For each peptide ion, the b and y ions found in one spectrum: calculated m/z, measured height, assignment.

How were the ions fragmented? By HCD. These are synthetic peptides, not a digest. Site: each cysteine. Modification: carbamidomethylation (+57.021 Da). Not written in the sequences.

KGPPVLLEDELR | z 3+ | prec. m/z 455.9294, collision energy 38
887.483=1300 = y7
774.399=5200 = y6
705.466=900 = b7
661.315=10000 = y5
592.382=7598 = b6
532.273=6299 = y4
479.298=9199 = b5
417.246=5000 = y3
380.229=1600 = b4
288.203=7002 = y2
283.176=1100 = b3
190.618=200 = b4(2+)
186.124=400 = b2
175.119=4500 = y1

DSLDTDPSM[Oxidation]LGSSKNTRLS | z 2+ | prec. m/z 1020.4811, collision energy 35
1508.737=100 = y14
1393.710=1500 = y13
1296.658=300 = y12
1209.626=400 = y11
1062.590=2300 = y10
978.372=100 = b9
967.960=200 = b18(2+)
962.968=300 = y18(2+)
949.506=5000 = y9
919.452=300 = y17(2+)
911.418=200 = b17(2+)
892.485=1500 = y8
862.910=600 = y16(2+)
831.337=200 = b8
805.453=1801 = y7
754.872=600 = y14(2+)
718.421=1000 = y6
697.359=10000 = y13(2+)
648.832=900 = y12(2+)
647.252=900 = b6
605.316=700 = y11(2+)
590.326=2000 = y5
532.225=1000 = b5
531.799=200 = y10(2+)
476.283=1100 = y4
475.257=100 = y9(2+)
431.177=1801 = b4
375.235=600 = y3
316.150=1100 = b3
203.066=1899 = b2

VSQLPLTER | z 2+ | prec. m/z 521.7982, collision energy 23
943.521=500 = y8
856.489=800 = y7
728.430=2000 = y6
615.346=10000 = y5
518.293=200 = y4
472.264=700 = y8(2+)
428.748=1100 = y7(2+)
428.250=2100 = b4
405.209=200 = y3
315.166=2200 = b3
308.177=500 = y5(2+)
304.162=100 = y2
187.108=500 = b2
175.119=100 = y1

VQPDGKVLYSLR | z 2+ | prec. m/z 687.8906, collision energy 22
1147.647=4500 = y10
1050.594=100 = y9
935.567=300 = y8
837.483=100 = b8
750.451=300 = y6
651.382=300 = y5
638.356=400 = y11(2+)
574.327=10000 = y10(2+)
538.298=100 = y4
468.287=200 = y8(2+)
228.134=3101 = b2
175.119=100 = y1

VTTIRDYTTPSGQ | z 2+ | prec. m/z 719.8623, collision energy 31
1292.648=1100 = b12
1238.601=600 = y11
1235.627=1200 = b11
1051.542=6699 = b9
950.494=1200 = b8
849.446=700 = b7
686.383=700 = b6
571.356=300 = b5
489.230=1200 = y5
415.255=400 = b4
388.183=10000 = y4
302.171=300 = b3
291.130=1000 = y3
204.098=2400 = y2
201.123=500 = b2
147.076=1700 = y1

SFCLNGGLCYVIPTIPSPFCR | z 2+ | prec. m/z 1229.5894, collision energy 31
1722.871=200 = y14
1609.786=500 = y13
1449.756=300 = y12
1286.693=600 = y11
1271.555=300 = b11
1187.624=1600 = y10
1172.486=200 = b10
1074.540=10000 = y9
977.487=200 = y8
876.440=500 = y7
849.392=200 = b8
763.356=5698 = y6
679.287=200 = b6
666.303=200 = y5
622.265=200 = b5
579.271=500 = y4
395.138=800 = b3
235.108=300 = b2
175.119=400 = y1